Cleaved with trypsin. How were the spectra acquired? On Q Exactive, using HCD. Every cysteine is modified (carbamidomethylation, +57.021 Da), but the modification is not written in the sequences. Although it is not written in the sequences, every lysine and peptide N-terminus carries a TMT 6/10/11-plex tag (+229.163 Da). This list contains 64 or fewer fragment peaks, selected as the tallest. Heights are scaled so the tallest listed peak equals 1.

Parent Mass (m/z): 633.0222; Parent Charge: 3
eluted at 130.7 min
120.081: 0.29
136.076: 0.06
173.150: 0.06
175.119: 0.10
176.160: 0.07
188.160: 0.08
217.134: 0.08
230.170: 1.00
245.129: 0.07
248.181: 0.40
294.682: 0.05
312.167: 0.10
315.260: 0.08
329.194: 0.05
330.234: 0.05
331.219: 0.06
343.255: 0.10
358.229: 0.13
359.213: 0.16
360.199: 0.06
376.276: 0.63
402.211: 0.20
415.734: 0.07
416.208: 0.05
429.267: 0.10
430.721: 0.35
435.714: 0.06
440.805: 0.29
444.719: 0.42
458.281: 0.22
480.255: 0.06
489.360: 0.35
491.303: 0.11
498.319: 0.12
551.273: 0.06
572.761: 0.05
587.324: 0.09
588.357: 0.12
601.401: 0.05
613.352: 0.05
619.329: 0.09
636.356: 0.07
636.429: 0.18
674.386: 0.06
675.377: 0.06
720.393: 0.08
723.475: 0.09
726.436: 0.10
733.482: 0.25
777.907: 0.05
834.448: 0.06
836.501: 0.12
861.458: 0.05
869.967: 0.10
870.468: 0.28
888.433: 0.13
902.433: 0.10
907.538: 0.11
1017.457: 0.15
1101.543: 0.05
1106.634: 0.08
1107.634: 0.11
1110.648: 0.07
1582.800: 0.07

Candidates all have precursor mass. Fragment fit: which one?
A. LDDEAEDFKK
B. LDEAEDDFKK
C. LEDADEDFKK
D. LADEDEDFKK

Candidate B.

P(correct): 99%
Assigned peaks:
376.28 → y1
440.81 → y3++
498.32 → y4++
1110.65 → y5
720.39 → y8++
777.91 → y9++
343.26 → b1
458.28 → b2
587.32 → b3
902.43 → b6
1017.46 → b7
315.26 → a1
120.08 → imm F
230.17 → cleaved tag